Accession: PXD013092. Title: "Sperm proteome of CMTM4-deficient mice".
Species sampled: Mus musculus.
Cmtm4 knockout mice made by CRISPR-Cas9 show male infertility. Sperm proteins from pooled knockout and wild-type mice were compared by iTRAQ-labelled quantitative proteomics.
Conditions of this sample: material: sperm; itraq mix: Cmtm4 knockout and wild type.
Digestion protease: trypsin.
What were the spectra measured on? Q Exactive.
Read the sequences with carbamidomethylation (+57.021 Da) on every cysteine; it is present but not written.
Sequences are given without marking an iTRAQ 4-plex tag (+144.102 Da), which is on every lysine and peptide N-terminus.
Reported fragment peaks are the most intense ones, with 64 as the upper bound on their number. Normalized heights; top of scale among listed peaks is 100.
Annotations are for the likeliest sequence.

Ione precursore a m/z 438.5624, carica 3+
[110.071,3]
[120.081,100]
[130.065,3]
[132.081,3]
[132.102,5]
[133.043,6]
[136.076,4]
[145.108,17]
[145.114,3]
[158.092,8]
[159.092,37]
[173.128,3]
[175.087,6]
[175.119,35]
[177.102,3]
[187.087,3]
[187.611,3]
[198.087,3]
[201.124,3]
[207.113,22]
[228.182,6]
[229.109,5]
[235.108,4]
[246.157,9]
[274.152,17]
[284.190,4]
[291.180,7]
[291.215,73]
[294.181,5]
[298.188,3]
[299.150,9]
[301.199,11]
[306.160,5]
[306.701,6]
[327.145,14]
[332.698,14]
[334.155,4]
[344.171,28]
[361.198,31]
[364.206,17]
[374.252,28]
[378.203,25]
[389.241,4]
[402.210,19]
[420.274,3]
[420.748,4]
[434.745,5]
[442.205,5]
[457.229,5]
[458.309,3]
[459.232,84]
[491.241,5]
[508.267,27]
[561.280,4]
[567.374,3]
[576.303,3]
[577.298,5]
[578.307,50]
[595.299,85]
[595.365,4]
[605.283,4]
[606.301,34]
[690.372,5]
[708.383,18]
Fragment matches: 120.08 immonium F, 595.30 y4, 459.23 b3, 578.31 a4, 159.09 immonium W, 175.12 y1, 606.30 b4, 361.20 y2, 344.17 y2-NH3, 508.27 y3, 207.11 internal-SF-CO, 402.21 b2, 708.38 y5, 145.11 whole tag, 274.15 b1, 246.16 a1, 158.09 y1-NH3, 306.16 internal-FW-CO, 690.37 y5-H2O, 442.21 b3-NH3, 491.24 y3-NH3, 334.16 internal-FW, 235.11 internal-SF, 201.12 internal-LS, 173.13 internal-LS-CO
Suggested sequence: EQGFLSFWR 0.99
Modifications: only the fixed ones | Precursor error: -2.5 ppm | Bonds covered: 8 of 8 | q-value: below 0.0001 | Protein: ADP/ATP translocase 1 (Slc25a4, P48962) | Position in protein: 64-72 | Species: Mus musculus | Measured neutral mass: 1312.665 Da